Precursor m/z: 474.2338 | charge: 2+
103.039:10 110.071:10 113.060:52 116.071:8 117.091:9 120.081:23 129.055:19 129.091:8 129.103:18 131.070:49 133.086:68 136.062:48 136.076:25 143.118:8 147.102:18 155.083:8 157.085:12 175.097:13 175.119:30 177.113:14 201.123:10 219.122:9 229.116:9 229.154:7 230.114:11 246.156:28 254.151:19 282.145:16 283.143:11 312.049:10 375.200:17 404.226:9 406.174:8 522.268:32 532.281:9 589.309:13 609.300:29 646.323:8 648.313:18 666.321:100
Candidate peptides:
- [Gln->pyro-Glu]-QAVGSFEAR | 0.99
Mods: cyclisation to pyroglutamate on the N-terminus
Monoisotopic mass: 946.4508 Da
Explained intensity: 39%
Precursor neutral mass: 946.453 Da
Ions assigned:
y6 666.321
y4 522.268
y1 175.119
y5 609.300
y2 246.156
imm(F) 120.081
a3 254.151
y6-H2O 648.313
y3 375.200
b3 282.145
a2 155.083

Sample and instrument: Digestion was done with trypsin. Fragmentation by HCD; spectra measured on Orbitrap Exploris 240.